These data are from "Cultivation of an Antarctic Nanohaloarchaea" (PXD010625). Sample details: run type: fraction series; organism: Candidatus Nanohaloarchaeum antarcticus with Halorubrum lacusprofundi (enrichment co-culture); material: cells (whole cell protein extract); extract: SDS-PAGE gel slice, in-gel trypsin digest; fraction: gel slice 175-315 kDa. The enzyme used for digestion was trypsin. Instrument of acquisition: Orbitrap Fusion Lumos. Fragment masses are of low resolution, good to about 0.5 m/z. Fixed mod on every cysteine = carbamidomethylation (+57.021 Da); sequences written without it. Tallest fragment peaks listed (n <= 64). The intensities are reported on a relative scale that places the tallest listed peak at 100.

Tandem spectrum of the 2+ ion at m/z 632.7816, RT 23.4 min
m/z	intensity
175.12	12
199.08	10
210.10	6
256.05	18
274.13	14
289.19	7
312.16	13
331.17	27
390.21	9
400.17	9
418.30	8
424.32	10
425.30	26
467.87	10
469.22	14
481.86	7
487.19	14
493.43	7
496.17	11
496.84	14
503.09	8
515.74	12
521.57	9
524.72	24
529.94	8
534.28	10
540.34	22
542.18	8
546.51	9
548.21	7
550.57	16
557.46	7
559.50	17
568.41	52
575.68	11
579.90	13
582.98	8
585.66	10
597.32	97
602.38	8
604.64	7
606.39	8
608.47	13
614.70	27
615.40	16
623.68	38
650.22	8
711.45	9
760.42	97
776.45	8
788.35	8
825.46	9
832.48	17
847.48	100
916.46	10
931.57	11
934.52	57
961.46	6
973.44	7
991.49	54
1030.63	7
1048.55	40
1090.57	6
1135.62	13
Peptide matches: {"[Acetyl]-SSGGSSYGDIHR": "99%"}
PTMs: acetylation on the N-terminus
Monoisotopic mass: 1263.5480 Da
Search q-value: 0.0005
Neutral mass: 1263.549 Da
What each peak is: {"y1+ +R": 175.12, "y2+ +H": 312.16, "y3+ +I": 425.30, "y4+ +D": 540.34, "y5+ +G": 597.32, "y6+ +Y": 760.42, "y7+ +S": 847.48, "y7++": 424.32, "y8+ +S": 934.52, "y8++": 467.87, "y9+ +G": 991.49, "y10+ +G": 1048.55, "y10++": 524.72, "y11+ +S": 1135.62, "y11++": 568.41, "b3+ +[Acetyl]-SSG": 274.13, "b4+ +G": 331.17, "b5+ +S": 418.30, "b11+": 1090.57, "y8-H2O+": 916.46, "y9-H2O+": 973.44, "y10-H2O+": 1030.63, "b2-H2O+": 199.08, "b3-H2O+": 256.05, "b5-H2O+": 400.17, "b6-H2O+": 487.19, "b7-H2O+": 650.22, "a5+": 390.21, "prec-H2O++": 623.68}